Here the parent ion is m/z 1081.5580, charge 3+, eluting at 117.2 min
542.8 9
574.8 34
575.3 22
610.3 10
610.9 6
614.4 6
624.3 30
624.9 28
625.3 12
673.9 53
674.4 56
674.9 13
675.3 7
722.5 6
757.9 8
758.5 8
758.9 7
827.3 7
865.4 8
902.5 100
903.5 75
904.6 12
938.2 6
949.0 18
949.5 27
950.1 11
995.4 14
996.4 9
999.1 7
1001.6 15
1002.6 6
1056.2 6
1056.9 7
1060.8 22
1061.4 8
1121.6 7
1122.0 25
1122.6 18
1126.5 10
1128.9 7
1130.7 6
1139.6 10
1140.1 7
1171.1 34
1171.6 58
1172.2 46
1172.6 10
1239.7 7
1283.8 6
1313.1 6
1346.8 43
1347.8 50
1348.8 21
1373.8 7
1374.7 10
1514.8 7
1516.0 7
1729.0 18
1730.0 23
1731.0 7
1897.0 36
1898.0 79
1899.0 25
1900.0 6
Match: [+304.2071]-LLM[+15.9949]AHFDVVPAPEEGWEVPPFSGLER, strong
Modifications: a TMTpro tag on the N-terminus and oxidation on M3
Monoisotopic mass: 3241.6443 Da
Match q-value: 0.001
Observed mass: 3241.652 Da
Peptide ends: one end was not made by the enzyme
Order not shown by the fragments: L1-D7, P12-E14, G15-E17, P19-R26
Peak assignments:
ion	m/z
y8+	902.5
y9+	1001.6
y12+	1373.8
y15+	1729.0
y17+	1897.0
y17++	949.0
b7++	574.8
b8++	624.3
b9+	1346.8
b9++	673.9
b10++	722.5
b11+	1514.8
b11++	757.9
b17++	1122.0
b18++	1171.1
y24-H2O++	1347.8
y9+ iso1	1002.6
b11+ iso1	1516.0
y15+ iso1	1730.0

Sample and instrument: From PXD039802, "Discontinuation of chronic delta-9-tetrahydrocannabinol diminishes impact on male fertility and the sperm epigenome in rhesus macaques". Species of origin: Macaca mulatta. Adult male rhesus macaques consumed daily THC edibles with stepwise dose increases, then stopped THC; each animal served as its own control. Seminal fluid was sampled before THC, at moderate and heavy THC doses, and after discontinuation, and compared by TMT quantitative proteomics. Recorded for this sample: run type: fraction series; material: seminal fluid; mixed conditions: pre-THC, moderate THC, heavy THC and post-discontinuation samples plus pooled reference. Digestion was done with trypsin. The mass spectrometer was Orbitrap Fusion. MS2 resolution: low (0.5 m/z tolerance).